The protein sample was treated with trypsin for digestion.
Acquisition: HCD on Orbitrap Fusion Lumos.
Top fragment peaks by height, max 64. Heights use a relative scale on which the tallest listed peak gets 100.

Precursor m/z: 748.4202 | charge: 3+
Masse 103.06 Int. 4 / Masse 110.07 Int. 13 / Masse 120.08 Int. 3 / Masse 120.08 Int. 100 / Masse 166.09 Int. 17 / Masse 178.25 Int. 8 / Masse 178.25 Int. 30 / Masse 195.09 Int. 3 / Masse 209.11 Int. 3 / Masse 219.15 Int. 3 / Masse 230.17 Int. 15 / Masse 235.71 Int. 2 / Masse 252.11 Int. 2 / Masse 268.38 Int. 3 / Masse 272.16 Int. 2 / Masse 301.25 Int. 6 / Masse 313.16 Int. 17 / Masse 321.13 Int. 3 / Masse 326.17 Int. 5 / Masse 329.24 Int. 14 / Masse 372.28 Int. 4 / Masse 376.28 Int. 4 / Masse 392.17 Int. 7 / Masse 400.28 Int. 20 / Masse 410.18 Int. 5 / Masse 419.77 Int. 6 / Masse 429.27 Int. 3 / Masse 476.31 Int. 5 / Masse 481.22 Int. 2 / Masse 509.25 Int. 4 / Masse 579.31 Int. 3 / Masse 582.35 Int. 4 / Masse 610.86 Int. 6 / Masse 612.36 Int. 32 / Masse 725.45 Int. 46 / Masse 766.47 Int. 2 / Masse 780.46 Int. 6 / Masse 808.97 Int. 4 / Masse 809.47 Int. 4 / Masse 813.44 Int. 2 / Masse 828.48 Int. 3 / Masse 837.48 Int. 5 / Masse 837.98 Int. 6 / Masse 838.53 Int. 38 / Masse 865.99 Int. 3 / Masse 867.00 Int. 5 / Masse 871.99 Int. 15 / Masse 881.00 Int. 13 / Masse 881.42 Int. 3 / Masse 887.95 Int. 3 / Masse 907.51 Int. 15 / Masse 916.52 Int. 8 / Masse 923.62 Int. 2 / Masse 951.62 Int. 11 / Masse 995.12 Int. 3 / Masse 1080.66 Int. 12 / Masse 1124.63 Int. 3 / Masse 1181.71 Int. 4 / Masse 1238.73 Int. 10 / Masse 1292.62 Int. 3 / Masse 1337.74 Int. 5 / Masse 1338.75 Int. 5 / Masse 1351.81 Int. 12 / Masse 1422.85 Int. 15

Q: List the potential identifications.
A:
#1 [TMT6plex]-VAPDLIIETGIAHGGSAVFF: firm

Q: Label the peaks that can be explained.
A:
y1 166.09
y2 313.16
b1 329.24
b2 400.28
b4 612.36
b5 725.45
b6 838.53
b7 951.62
b8 1080.66
b9 1181.71
b10 1238.73
b11 1351.81
b12 1422.85
b13^2 780.46
b14^2 808.97
b15^2 837.48
b16^2 881.00
b17^2 916.52
b15-H2O^2 828.48
b16-H2O^2 871.99
b17-H2O^2 907.51
a1 301.25
a2 372.28
a7 923.62
internal HG 195.09
internal AH 209.11
internal HGG 252.11
internal TGI 272.16
internal PDL 326.17
Imm-H 110.07
Imm-F 120.08
intact tag 230.17
b14^2 M+1 809.47
b15^2 M+1 837.98

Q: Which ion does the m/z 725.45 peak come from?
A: The signal at m/z 725.45 is annotated b5: the first 5 residues (VAPDL), charge 1+.

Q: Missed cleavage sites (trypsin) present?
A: No site was missed.